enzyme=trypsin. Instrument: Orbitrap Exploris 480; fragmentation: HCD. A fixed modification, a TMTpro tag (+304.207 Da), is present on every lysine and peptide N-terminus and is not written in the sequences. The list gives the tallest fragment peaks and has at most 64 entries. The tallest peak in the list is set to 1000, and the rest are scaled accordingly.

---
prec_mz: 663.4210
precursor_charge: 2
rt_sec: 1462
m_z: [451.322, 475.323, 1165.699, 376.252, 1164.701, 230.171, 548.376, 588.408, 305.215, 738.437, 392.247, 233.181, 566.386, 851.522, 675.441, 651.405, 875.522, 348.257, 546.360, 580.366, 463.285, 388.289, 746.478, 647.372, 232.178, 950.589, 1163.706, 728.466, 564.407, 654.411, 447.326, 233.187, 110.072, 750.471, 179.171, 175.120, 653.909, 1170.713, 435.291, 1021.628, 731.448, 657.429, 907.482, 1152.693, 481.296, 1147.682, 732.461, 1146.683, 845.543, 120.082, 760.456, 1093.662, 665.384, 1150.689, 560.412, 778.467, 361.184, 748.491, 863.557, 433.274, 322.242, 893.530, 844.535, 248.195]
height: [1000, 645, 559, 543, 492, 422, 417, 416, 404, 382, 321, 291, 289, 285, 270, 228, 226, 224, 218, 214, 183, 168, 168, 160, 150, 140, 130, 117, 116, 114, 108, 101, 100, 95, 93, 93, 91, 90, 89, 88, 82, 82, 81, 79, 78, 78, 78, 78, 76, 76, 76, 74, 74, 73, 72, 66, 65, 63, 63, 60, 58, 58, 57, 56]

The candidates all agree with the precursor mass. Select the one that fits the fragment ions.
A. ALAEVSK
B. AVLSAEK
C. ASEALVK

B, which is AVLSAEK. b and y ions that find a matching peak: 4 for A, 12 for B and 6 for C.

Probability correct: 0.99
Peaks accounted for: 451.322 = y1, 580.366 = y2, 651.405 = y3, 738.437 = y4, 851.522 = y5, 950.589 = y6, 376.252 = b1, 475.323 = b2, 588.408 = b3, 675.441 = b4, 746.478 = b5, 875.522 = b6, 657.429 = b4-H2O, 728.466 = b5-H2O, 348.257 = a1, 447.326 = a2, 560.412 = a3, 654.411 = prec-H2O^2, 305.215 = cleaved tag